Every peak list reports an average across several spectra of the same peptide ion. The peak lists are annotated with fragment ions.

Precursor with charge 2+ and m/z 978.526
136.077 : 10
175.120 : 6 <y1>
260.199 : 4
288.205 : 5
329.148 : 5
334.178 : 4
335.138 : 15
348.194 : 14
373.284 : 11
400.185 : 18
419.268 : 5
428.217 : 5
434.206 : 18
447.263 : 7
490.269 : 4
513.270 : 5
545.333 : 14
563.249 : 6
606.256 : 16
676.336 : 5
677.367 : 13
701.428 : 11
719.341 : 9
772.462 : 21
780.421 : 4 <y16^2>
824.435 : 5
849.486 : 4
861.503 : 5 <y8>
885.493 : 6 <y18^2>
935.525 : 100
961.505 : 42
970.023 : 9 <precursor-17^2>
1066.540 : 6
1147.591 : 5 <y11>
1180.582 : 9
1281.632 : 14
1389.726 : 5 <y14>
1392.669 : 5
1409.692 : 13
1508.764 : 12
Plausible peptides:
  WPIGLGGKGNDGIAAFVQR | 0.90
Mods: none
Elemental formula: C89H138N26O24
Monoisotopic mass: 1955.0377 Da
Share of listed intensity explained: 9%
Cleavages seen: 6 of 18
Protein match: Phosphate-binding protein PstS (pstS, P0AG82)
Taxon: Escherichia coli

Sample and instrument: The analysed material came from Escherichia coli. Fragmentation: HCD.